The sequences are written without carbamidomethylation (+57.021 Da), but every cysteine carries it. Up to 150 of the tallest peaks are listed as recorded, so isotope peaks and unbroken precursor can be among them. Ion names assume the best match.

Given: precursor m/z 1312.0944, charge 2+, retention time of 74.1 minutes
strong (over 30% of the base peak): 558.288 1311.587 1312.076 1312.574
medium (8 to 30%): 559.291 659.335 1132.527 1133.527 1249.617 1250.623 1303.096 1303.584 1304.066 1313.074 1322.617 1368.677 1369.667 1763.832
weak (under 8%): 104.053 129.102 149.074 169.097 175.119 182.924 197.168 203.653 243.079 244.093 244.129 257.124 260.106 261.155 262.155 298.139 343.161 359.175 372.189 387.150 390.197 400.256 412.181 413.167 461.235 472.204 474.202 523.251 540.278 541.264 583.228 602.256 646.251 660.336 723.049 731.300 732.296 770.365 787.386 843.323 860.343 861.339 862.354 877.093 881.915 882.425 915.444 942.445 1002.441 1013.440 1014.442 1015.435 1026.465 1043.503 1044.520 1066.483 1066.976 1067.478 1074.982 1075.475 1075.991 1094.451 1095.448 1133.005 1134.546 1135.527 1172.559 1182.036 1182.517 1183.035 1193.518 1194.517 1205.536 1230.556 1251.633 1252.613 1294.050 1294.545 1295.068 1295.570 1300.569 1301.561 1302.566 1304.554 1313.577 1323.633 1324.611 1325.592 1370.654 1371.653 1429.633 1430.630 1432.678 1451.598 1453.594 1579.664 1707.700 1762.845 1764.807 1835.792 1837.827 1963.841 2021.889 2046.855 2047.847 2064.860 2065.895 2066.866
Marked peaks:
y2 +NK: 261.155
y3 +E: 390.197
y4 +A: 461.235
y5 +P: 558.288
y6 +T: 659.335
y7 +Q: 787.386
y8 +Q: 915.444
y9 +Q: 1043.503
y12 +EEQ: 1429.633
y15 +PHV: 1762.845
y15 2+: 881.915
y18 2+ +QEE: 1074.982
y19 2+ +D: 1132.527
y20 2+ +V: 1182.036
b2 +MQ: 260.106
b3 +V: 359.175
b4 +D: 474.202
b5 +Q: 602.256
b6 +E: 731.300
b7 +E: 860.343
b9 +PH: 1094.451
b10 +V: 1193.518
b12 +EE: 1451.598
b13 +Q: 1579.664
b14 +Q: 1707.700
b15 +Q: 1835.792
b16 +Q: 1963.841
b17 +T: 2064.860
y1-H2O: 129.102
y2-NH3: 244.129
y3-H2O: 372.189
y5-H2O: 540.278
y5-NH3: 541.264
y7-NH3: 770.365
y9-NH3: 1026.465
y17-NH3 2+: 1002.441
y18-NH3 2+: 1066.483
b2-NH3: 243.079
b7-NH3: 843.323
b17-H2O: 2046.855
precursor-H2O 2+: 1302.566
precursor-NH3 2+: 1303.096
precursor 2+: 1311.587
internal-PA: 169.097
internal-DQ: 244.093
internal-QQ: 257.124
internal-PAE: 298.139
internal-QVD: 343.161
internal-QEE: 387.150
internal-PAEN: 412.181
internal-VDQE: 472.204
immonium M: 104.053
y5 isotope: 559.291
y6 isotope: 660.336
b7 isotope: 861.339
y18-NH3 2+ isotope: 1066.976
y18-NH3 2+ 2nd isotope: 1067.478
y18 2+ isotope: 1075.475
b9 isotope: 1095.448
b10 isotope: 1194.517
y12 isotope: 1430.630
b17-H2O isotope: 2047.847
First choice: MQVDQEEPHVEEQQQQTPAENK picked at isotope +1 (90%)
Elemental formula: C107H168N32O43S | Share of listed intensity explained: 43% | From protein: Heat shock 70 kDa protein 4 (HSPA4, P34932) | Protein's organism: Homo sapiens

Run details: Species sampled: Homo sapiens. Recorded for this sample: material: cell line; strain: A2780. Proteolysis: trypsin. Precursor fragmentation: HCD.